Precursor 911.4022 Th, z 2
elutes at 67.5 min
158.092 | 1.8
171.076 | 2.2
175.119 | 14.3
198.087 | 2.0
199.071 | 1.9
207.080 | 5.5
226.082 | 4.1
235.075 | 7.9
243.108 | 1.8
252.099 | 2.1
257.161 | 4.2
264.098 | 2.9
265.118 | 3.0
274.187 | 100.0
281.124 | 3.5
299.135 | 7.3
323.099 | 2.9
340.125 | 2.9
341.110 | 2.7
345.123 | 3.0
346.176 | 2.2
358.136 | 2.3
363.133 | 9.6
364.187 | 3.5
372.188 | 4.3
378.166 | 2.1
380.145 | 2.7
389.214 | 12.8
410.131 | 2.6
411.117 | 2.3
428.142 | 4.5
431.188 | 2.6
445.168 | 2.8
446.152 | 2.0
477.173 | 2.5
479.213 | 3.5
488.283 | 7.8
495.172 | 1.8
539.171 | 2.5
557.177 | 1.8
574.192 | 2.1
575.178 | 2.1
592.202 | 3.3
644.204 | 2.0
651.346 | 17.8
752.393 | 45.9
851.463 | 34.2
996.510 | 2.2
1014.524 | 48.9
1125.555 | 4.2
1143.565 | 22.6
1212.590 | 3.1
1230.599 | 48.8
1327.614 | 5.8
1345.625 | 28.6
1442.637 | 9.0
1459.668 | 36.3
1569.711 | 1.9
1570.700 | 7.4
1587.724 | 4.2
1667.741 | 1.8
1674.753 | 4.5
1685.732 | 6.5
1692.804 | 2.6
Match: M[+15.9949]SQNDSEYVTYVDVR - firm
Modifications: oxidation on M1 | Elemental formula: C76H116N20O30S | Calculated mass: 1820.7887 Da | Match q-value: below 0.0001 | Observed mass: 1820.790 Da
Ions assigned:
y(1)	175.12
y(2)	274.19
y(3)	389.21
y(4)	488.28
y(5)	651.35
y(6)	752.39
y(7)	851.46
y(8)	1014.52
y(9)	1143.57
y(10)	1230.60
y(11)	1345.63
y(12)	1459.67
y(13)	1587.72
y(14)	1674.75
b(2)	235.08
b(3)	363.13
b(4)	477.17
b(5)	592.20
y(1)-NH3	158.09
y(2)-NH3	257.16
y(3)-NH3	372.19
y(8)-H2O	996.51
y(9)-H2O	1125.56
y(10)-H2O	1212.59
y(11)-H2O	1327.61
y(12)-NH3	1442.64
y(13)-H2O	1569.71
y(13)-NH3	1570.70
b(2)-CH4SO	171.08
b(3)-CH4SO	299.14
b(3)-H2O	345.12
b(5)-H2O	574.19
b(5)-NH3	575.18
a(2)	207.08
int. QN	243.11
int. TY	265.12
int. YVT-H2O	346.18
int. QND	358.14
int. YVT	364.19
int. YVD	378.17
int. SEY	380.15
int. SQND	445.17
int. NDSE	446.15
int. SEYV	479.21
int. DSEY	495.17

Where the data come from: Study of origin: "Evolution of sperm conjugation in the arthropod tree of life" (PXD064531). Sample details: organism: Cuerna striata; material: spermatostyles (pooled from several males); extract: SDS-PAGE gel slice, in-gel tryptic digest; fraction: gel slice 4. Enzymatic digestion was performed using trypsin. Mass spectrometer: Orbitrap Fusion Lumos.